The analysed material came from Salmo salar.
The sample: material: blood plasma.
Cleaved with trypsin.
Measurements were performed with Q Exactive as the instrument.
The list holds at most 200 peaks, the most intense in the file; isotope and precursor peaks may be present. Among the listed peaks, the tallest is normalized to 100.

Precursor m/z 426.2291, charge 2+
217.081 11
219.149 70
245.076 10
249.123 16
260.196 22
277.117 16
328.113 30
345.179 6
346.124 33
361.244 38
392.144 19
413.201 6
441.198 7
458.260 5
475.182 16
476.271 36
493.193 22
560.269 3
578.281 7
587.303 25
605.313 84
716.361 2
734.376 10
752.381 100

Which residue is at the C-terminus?
Lysine, i.e. K.

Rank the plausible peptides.
VFEDTLK, probability 99%

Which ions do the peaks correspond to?
217.081 internal DT, 219.149 a2, 245.076 internal ED, 249.123 internal FE-CO, 260.196 y2, 277.117 internal FE, 328.113 internal EDT-H2O, 346.124 internal EDT, 361.244 y3, 392.144 internal FED, 458.260 y4-H2O, 476.271 y4, 493.193 internal FEDT, 587.303 y5-H2O, 605.313 y5, 734.376 y6-H2O, 752.381 y6

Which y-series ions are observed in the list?
y2, y3, y4, y5 and y6.

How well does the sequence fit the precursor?
The error is 0.0 ppm relative to the theoretical m/z of 426.2291.